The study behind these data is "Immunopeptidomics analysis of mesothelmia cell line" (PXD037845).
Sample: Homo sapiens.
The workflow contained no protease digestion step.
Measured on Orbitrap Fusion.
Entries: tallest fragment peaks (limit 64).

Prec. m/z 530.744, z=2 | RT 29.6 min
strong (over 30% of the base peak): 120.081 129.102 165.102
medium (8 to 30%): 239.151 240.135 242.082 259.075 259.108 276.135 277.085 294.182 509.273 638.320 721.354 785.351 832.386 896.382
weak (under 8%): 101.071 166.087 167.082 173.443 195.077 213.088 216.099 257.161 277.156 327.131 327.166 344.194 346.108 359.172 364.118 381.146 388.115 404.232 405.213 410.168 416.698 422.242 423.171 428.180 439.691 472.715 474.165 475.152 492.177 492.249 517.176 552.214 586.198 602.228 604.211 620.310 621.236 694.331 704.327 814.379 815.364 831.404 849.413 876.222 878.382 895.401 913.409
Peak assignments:
ion	m/z
y1	166.087
y2	294.182
y3	422.242
y4	509.273
y5	638.320
y6	785.351
y7	913.409
b2	276.135
b3	423.171
b4	552.214
b7	895.401
y2-NH3	277.156
y3-H2O	404.232
y3-NH3	405.213
y4-NH3	492.249
y5-H2O	620.310
y6-CH4SO	721.354
y7-CH4SO	849.413
y7-NH3	896.382
b2-NH3	259.108
b3-CH4SO	359.172
b5-H2O	621.236
b7-CH4SO	831.404
b7-NH3	878.382
b7-NH3++	439.691
internal SQ	216.099
internal QK	257.161
internal M[Oxidation]E-H2O	259.075
internal M[Oxidation]E	277.085
internal SQK	344.194
internal M[Oxidation]ES-H2O	346.108
internal M[Oxidation]ES	364.118
internal QM[Oxidation]ES	492.177
imm. Q	101.071
imm. F	120.081
Best match: FQM[Oxidation]ESQKF
Reliability: 99%
Chemical formula: C47H69N11O15S; Theoretical neutral mass: 1059.4695 Da; Matched intensity: 62%; Backbone bonds with an ion: 7 of 7; Source protein: Cullin-3 (CUL3, Q13618); Residues: 217-224; Species: Homo sapiens; Precursor neutral mass: 1059.473 Da; Residues whose order the peaks leave open: none